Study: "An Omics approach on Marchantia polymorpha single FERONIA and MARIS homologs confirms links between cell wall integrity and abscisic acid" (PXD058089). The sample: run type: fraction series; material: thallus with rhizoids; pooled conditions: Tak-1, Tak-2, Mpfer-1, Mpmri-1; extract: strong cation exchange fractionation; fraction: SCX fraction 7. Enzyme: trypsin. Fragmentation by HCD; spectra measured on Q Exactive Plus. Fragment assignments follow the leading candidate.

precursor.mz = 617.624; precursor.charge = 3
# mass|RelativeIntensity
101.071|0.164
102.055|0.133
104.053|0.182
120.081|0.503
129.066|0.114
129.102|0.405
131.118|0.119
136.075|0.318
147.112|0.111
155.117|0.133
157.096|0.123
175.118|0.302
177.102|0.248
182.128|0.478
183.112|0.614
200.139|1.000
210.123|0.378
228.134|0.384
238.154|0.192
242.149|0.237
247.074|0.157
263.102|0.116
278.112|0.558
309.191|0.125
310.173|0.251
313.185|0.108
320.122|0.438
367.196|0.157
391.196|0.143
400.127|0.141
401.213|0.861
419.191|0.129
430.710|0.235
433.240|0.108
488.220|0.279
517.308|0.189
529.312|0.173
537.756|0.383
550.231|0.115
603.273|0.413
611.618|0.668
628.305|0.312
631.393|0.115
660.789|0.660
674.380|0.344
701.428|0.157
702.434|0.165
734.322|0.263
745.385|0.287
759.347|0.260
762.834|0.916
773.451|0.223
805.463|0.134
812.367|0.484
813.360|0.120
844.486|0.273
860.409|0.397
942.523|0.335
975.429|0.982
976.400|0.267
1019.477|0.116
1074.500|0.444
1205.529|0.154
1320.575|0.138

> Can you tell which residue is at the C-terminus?
Arginine, symbol R.

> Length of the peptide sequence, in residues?
Residues: 16.

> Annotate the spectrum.
y1 +R 175.118
y3 +PE 401.213
y4 +K 529.312
y6 +ES 745.385
y7 +D 860.409
y7++ 430.710
y8 +D 975.429
y8++ 488.220
y9 +V 1074.500
y9++ 537.756
y10++ +M 603.273
y11 +D 1320.575
y11++ 660.789
y12++ +F 734.322
y13++ +G 762.834
y14++ +V 812.367
b2 +QV 228.134
b2-H2O 210.123
b3-H2O 309.191
b3-NH3 310.173
b4-NH3 367.196
b6-H2O 628.305
b7-H2O 759.347
a1 101.071
a2 200.139
prec-H2O+++ 611.618
int VG-CO 129.102
int VG 157.096
int DM 247.074
int FD 263.102
int SKP 313.185
int GFD 320.122
int VGFD 419.191
immonium E 102.055
immonium M 104.053
immonium F 120.081

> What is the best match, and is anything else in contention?
QVVGFDMVDDESKPER
Chance of being right: 99%
Probable second peptide in the scan: YNIAVGLASQAK (2+, m/z 617.84): y1 147.112, b2 278.112, b3 391.196, y4 433.240, y7 674.380, y8 773.451, y9 844.486